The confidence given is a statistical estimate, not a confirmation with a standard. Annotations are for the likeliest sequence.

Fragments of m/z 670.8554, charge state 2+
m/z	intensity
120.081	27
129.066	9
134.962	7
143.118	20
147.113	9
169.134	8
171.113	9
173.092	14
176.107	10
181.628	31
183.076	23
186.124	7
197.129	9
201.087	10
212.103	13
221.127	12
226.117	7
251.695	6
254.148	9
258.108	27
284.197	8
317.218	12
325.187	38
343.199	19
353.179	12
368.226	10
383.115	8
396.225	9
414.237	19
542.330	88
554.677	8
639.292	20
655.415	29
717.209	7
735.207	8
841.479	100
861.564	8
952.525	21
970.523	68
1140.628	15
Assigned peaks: 129.066: AG internal, 143.118: GL-CO internal, 147.113: y1, 171.113: GL internal, 173.092: a2, 183.076: b2-H2O, 201.087: b2, 226.117: PQ internal, 258.108: b3, 317.218: y3, 353.179: b4-H2O, 396.225: LPQG internal, 542.330: y5, 655.415: y6, 841.479: y8, 970.523: y9, 1140.628: y11
Best candidate: EAGLEGELPQGIK (firm)
Modified residues: none
Molecular formula: C58H97N15O21
Monoisotopic mass: 1339.6983 Da
Bond coverage: 8 of 12
Measured neutral mass: 1339.696 Da

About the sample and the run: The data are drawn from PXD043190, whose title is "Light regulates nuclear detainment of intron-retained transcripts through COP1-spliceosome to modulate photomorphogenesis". Sample origin: Arabidopsis thaliana. Sample details: genotype: DCS1 overexpression (YFP tag); treatment: immunoprecipitation bait DCS1 (YFP tag). Digestion enzyme: trypsin. For these measurements the instrument was Orbitrap Fusion and fragmentation was done by HCD.